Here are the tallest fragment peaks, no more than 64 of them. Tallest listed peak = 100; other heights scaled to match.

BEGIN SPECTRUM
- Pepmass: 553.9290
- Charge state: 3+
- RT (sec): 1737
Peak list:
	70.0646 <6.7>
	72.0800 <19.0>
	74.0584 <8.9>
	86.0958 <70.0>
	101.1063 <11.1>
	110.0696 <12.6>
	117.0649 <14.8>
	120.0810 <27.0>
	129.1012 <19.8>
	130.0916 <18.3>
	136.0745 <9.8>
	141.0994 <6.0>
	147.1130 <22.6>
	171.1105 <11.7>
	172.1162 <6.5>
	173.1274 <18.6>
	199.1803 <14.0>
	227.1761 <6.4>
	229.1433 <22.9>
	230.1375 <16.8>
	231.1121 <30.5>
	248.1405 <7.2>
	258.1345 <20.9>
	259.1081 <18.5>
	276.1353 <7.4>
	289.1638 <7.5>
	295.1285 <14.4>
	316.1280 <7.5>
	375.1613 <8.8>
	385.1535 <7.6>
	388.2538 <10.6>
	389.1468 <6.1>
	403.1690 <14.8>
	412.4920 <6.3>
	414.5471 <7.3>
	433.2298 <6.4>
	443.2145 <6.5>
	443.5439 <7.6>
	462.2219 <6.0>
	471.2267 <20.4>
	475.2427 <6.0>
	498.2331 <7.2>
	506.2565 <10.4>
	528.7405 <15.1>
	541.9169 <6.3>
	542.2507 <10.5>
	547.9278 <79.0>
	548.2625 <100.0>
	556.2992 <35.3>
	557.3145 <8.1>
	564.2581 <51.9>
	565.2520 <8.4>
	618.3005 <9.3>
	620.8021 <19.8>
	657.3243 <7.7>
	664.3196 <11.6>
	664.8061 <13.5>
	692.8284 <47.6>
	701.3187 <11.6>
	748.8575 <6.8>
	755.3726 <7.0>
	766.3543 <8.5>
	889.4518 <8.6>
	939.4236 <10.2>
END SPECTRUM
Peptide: QFGSIADWHDDIQK
Probability: 99%
PTMs: none
Precursor mass error: -2.2 ppm
Explained intensity: 58%
Bond coverage: 11 of 13
Source protein: MxaD-like protein, involved in methanol oxidation (mxaD, G4SV18)
Position in protein: 47-60
Order taken from the database: I12-Q13
Peak labels: 86.0958 (imm L/I) | 101.1063 (imm K) | 110.0696 (imm H) | 120.0810 (imm F) | 129.1012 (y1-H2O) | 147.1130 (y1) | 248.1405 (a2) | 259.1081 (b2-NH3) | 276.1353 (b2) | 316.1280 (b3-NH3) | 388.2538 (y3) | 403.1690 (b4-NH3) | 443.2145 (y11^3) | 462.2219 (y7-H2O^2) | 471.2267 (y7^2) | 528.7405 (y8^2) | 547.9278 (parent-H2O^3) | 548.2625 (parent-NH3^3) | 564.2581 (y9^2) | 618.3005 (y5) | 620.8021 (y10^2) | 664.3196 (y11^2) | 692.8284 (y12^2) | 701.3187 (b7-H2O) | 755.3726 (y6) | 766.3543 (y13^2)

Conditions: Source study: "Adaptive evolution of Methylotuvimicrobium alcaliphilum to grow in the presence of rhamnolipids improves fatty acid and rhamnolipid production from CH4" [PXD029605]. The sample was prepared from Methylotuvimicrobium alcaliphilum 20Z. The sample: material: cells; medium: Pi medium with methane. The proteins underwent trypsin digestion. Data were collected on 6550 iFunnel Q-TOF LC/MS.